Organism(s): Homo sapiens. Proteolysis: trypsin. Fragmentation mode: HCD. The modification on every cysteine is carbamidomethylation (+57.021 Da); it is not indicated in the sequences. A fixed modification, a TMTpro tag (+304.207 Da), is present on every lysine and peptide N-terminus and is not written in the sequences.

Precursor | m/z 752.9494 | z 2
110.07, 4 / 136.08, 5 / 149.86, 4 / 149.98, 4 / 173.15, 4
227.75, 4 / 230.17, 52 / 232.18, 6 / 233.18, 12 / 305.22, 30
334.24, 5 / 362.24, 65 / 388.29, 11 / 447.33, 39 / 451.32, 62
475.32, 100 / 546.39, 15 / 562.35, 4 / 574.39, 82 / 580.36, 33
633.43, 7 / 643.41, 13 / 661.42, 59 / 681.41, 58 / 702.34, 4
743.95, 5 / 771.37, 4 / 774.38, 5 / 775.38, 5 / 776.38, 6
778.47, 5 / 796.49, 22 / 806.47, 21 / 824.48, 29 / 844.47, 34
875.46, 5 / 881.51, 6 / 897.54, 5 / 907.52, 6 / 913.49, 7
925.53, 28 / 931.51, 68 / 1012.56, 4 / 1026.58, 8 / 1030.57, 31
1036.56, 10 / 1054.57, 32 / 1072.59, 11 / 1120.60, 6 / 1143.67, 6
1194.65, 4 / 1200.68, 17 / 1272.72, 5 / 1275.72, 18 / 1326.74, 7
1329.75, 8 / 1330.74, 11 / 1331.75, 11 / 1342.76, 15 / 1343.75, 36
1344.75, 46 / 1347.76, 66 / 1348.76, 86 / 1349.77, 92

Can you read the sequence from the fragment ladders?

Charge 2+ and m/z 752.9494 put the neutral mass of the precursor at 1503.884 Da.

The y ladder begins at 19.018 (water plus a proton) and is read from the C-terminus:
y1 451.32: +432.30 = K(+304.21)
y2 580.36: +129.04 = E
y3 681.41: +101.05 = T
y4 844.47: +163.06 = Y
y5 931.51: +87.04 = S
y6 1030.57: +99.06 = V
y7 1143.67: +113.10 = L/I
Spacing between the final y ion and MH+: 361.22 = G with the terminal +304.21

b series read N-terminus first; origin at a proton (1.007):
b1 362.24: +361.23 = G with the terminal +304.21
b2 475.32: +113.08 = L/I
b3 574.39: +99.07 = V
b4 661.42: +87.03 = S
b5 824.48: +163.06 = Y
b6 925.53: +101.05 = T
b7 1054.57: +129.04 = E
What is left from the last b ion to MH+ less water: 432.31 = K(+304.21)

For the matched peptide, GIVSYTEK, the calculated mass is 1503.879 Da. The ladders do not distinguish L from I.

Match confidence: very high
Annotated peaks: 451.32 -> y1 +K, 580.36 -> y2 +E, 681.41 -> y3 +T, 844.47 -> y4 +Y, 931.51 -> y5 +S, 1030.57 -> y6 +V, 1143.67 -> y7 +I, 362.24 -> b1 +G, 475.32 -> b2 +I, 574.39 -> b3 +V, 661.42 -> b4 +S, 824.48 -> b5 +Y, 925.53 -> b6 +T, 1054.57 -> b7 +E, 562.35 -> y2-H2O, 913.49 -> y5-H2O, 1012.56 -> y6-H2O, 643.41 -> b4-H2O, 806.47 -> b5-H2O, 907.52 -> b6-H2O, 1036.56 -> b7-H2O, 334.24 -> a1, 447.33 -> a2, 546.39 -> a3, 633.43 -> a4, 796.49 -> a5, 897.54 -> a6, 1026.58 -> a7, 743.95 -> prec-H2O++, 136.08 -> immonium Y, 305.22 -> cleaved tag